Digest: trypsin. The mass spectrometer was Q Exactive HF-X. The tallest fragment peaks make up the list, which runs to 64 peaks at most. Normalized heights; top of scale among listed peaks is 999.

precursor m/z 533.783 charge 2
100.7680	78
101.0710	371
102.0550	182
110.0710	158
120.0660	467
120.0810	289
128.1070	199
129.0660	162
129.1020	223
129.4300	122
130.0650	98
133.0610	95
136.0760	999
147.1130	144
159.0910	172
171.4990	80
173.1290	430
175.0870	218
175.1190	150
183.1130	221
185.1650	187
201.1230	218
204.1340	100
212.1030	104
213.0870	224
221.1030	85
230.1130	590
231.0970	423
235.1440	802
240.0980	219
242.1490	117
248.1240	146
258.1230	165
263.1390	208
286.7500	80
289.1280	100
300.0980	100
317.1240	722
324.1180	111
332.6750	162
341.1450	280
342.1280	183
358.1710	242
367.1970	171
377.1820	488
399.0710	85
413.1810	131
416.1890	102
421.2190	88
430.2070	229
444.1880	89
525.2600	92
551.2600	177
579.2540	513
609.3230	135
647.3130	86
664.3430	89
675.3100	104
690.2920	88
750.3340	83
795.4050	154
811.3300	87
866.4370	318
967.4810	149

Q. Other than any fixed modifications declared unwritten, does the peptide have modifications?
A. No, none.

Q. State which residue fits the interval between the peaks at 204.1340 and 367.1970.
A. Between the peaks lies a gap of 163.0630, matching tyrosine (Y), for which the residue mass is 163.0633.

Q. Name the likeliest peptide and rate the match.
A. VTAWELYGK
Confidence: 0.99

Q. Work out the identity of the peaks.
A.
m/z 102.0550: Imm-E
m/z 129.1020: y1-H2O
m/z 136.0760: Imm-Y
m/z 147.1130: y1
m/z 159.0910: Imm-W
m/z 173.1290: a2
m/z 183.1130: b2-H2O
m/z 201.1230: b2
m/z 204.1340: y2
m/z 367.1970: y3
m/z 609.3230: y5
m/z 795.4050: y6
m/z 866.4370: y7
m/z 967.4810: y8

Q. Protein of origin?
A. Uncharacterized protein (Rv3142c, P95184, Mycobacterium tuberculosis), residues 107 to 115.